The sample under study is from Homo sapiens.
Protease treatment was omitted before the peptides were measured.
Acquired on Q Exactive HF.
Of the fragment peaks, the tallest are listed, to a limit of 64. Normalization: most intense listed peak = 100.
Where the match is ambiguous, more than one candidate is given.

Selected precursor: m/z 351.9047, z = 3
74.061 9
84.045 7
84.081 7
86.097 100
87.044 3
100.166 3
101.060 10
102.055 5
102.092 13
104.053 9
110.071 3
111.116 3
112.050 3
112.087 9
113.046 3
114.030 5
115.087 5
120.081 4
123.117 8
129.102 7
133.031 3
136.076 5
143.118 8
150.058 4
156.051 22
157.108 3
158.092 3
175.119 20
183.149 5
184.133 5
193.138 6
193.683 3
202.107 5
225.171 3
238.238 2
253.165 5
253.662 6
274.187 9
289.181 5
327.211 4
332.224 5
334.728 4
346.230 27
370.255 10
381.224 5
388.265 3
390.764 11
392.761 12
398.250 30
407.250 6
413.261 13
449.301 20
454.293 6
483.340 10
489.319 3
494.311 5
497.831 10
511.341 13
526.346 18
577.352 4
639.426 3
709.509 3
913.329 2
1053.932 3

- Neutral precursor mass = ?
  By the relation M = (m/z − 1.00728) × 3, M is 1052.692 Da.

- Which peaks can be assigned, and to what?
  immonium L/I at 86.097 | immonium R-NH3 at 112.087 | y(1)-H2O at 157.108 | y(1)-NH3 at 158.092 | y(1) at 175.119 | b(2)-NH3 at 253.165 | y(2) at 274.187 | b(3) at 327.211 | parent-NH3+++ at 346.230 | a(4) at 370.255 | b(4)-NH3 at 381.224 | b(7)++ at 390.764 | y(7)++ at 392.761 | b(4) at 398.250 | y(3)-NH3 at 413.261 | y(8)++ at 449.301 | b(5)-NH3 at 494.311 | y(4)-NH3 at 526.346 | y(5)-NH3 at 639.426

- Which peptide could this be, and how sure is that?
  1) RLGAIIRVR	99%

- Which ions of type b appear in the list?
  b3, b4 and b7.

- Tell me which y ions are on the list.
  y1, y2, y7 and y8.

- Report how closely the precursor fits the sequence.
  That is an error of -0.8 ppm, since the calculated m/z is 351.9050.